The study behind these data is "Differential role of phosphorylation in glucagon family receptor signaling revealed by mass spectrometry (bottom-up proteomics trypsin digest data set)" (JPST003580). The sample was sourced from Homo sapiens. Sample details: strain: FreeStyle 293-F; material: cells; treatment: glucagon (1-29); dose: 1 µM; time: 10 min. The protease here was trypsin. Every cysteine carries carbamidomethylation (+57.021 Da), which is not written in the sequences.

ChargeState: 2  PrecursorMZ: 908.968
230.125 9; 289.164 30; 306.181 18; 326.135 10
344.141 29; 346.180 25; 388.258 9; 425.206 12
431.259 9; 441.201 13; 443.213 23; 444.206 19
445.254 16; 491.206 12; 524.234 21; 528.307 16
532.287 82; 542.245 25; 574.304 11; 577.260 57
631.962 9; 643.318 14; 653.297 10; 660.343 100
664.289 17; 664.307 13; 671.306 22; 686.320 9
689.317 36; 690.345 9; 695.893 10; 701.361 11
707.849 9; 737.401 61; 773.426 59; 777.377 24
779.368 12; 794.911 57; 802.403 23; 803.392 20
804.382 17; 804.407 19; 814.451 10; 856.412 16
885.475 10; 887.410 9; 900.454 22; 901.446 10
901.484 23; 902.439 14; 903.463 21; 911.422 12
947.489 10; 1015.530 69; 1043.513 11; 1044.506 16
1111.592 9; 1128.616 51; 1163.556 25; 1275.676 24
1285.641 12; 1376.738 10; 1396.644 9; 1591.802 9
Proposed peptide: VEDPTFLNQLQSGVNR (prob. 0.99)
Modifications: none | Formula: C78H125N23O27 | Bond coverage: 12 of 15 | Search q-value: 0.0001 | From protein: Cytoplasmic dynein 1 heavy chain 1 (DYNC1H1, Q14204) | Taxon: Homo sapiens | Residues whose order the peaks leave open: V1-E2, G13-V14, N15-R16
Assigned peaks: y2 = 289.16, y4 = 445.25, y5 = 532.29, y6 = 660.34, y7 = 773.43, y8 = 901.48, y9 = 1015.53, y10 = 1128.62, y11 = 1275.68, y12 = 1376.74, y13^2 = 737.40, y14^2 = 794.91, b3 = 344.14, b4 = 441.20, b5 = 542.25, b6 = 689.32, b7 = 802.40, b9 = 1044.51, b11 = 1285.64, y6-17 = 643.32, y10-17 = 1111.59, b3-18 = 326.14, b5-18 = 524.23, b6-18 = 671.31, parent-17^2 = 900.45, int(PTF) = 346.18, int(PTFLNQ) = 701.36